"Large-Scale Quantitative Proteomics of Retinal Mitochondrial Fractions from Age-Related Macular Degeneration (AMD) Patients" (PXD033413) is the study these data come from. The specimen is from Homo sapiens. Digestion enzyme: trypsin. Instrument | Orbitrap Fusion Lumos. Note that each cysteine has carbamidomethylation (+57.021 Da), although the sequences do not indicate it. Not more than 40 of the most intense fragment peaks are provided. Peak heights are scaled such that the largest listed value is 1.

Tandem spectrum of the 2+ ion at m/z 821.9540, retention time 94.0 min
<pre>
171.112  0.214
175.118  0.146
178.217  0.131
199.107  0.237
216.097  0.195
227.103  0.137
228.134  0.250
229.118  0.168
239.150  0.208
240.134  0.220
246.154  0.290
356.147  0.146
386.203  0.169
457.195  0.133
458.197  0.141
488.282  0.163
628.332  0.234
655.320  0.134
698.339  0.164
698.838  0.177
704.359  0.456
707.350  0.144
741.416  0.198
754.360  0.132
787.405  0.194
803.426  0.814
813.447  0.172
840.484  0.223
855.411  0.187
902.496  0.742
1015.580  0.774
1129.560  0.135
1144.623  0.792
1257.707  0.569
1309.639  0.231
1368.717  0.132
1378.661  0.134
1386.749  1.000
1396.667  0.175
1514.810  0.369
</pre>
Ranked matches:
1. KQELELVVSELEAR [near certain, 99%]
Modified residues: none
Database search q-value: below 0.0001
Protein match: Myosin-14 (MYH14, Q7Z406)
Protein positions: 934-947
Organism: Homo sapiens
Precursor neutral mass: 1641.893 Da
Residues the ladder does not order: S9-E10, L11-E12
Fragment ions:
| m/z | ion |
|---|---|
| 175.118 | y1 |
| 246.154 | y2 |
| 488.282 | y4 |
| 704.359 | y6 |
| 803.426 | y7 |
| 902.496 | y8 |
| 1015.580 | y9 |
| 1144.623 | y10 |
| 1257.707 | y11 |
| 1386.749 | y12 |
| 1514.810 | y13 |
| 386.203 | b3 |
| 628.332 | b5 |
| 741.416 | b6 |
| 840.484 | b7 |
| 239.150 | b2-H2O |
| 240.134 | b2-NH3 |
| 813.447 | precursor-NH3++ |